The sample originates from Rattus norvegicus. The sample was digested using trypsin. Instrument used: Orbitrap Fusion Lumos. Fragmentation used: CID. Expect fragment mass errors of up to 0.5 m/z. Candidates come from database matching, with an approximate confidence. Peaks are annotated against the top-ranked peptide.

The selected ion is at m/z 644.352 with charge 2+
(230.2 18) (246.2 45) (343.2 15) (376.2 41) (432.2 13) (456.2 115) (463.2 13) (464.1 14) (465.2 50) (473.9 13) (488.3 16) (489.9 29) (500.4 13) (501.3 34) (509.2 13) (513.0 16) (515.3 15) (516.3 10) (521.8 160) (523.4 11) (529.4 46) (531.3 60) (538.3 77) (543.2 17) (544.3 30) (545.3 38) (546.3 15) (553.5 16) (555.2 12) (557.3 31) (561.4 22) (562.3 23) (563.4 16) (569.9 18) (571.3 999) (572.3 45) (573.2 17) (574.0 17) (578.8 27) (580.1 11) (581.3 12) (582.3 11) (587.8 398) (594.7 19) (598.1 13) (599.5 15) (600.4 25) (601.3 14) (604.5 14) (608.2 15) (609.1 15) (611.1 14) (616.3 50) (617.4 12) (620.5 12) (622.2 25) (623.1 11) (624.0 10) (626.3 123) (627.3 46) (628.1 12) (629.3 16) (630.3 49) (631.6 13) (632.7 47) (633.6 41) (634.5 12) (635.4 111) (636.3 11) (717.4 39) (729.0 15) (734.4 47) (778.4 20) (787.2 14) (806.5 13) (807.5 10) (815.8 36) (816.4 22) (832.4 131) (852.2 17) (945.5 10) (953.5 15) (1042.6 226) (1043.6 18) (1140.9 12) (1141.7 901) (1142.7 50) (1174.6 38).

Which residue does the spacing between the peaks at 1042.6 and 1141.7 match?
The residue mass of valine (V) is 99.1, which matches the gap of 99.1.

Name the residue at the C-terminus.
Glutamine [Q].

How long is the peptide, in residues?
10 residues in total.

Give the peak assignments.
246.2 -> y2, 456.2 -> y4, 571.3 -> y5, 501.3 -> b3, 717.4 -> b5, 832.4 -> b6, 1042.6 -> b8, 1141.7 -> b9, 635.4 -> precursor-H2O^2+, 572.3 -> y5 isotope, 1043.6 -> b8 isotope, 1142.7 -> b9 isotope

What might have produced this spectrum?
- [TMT6plex]-LSASEDPLVQ	0.98

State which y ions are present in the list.
y2, y4 and y5.

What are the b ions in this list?
b3, b5, b6, b8 and b9.

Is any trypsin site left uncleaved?
No missed cleavages.

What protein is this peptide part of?
Lanosterol synthase (Lss, P48450), residues 249 to 258.